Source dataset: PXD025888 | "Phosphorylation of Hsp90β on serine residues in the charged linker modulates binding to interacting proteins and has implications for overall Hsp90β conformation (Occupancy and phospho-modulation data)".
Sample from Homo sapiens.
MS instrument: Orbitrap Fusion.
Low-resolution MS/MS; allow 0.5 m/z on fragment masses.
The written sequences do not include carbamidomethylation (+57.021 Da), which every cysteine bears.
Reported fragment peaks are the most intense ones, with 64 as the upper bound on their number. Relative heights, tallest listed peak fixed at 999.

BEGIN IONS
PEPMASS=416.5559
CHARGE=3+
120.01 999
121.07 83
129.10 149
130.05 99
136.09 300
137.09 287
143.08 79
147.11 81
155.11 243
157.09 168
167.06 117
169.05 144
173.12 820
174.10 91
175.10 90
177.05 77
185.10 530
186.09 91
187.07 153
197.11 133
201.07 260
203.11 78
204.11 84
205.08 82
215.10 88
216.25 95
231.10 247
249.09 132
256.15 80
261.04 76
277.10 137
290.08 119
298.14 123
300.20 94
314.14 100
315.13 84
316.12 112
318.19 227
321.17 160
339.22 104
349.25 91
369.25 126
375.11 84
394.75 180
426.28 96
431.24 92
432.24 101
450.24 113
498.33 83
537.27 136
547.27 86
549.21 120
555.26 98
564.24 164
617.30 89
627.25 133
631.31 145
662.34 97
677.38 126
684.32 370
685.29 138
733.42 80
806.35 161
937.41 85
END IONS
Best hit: NPVMELNEK(+8)R(+10)
Match confidence: 99%
Modified residues: a heavy SILAC label on K9 and a heavy SILAC label on R10 | Molecular formula: C39[13C]12H88N10[15N]6O17S | Bonds covered: 7 of 9 | Precursor neutral mass: 1246.646 Da
Ion assignments:
185.10  y1+
684.32  b6+
564.24  y4+
806.35  y6+
321.17  y2+
685.29  b6+ iso1
277.10  b5-H2O++
677.38  y5+
167.06  y1-H2O+
450.24  y3+
339.22  y5++
432.24  y3-H2O+
547.27  y4-NH3+
937.41  y7+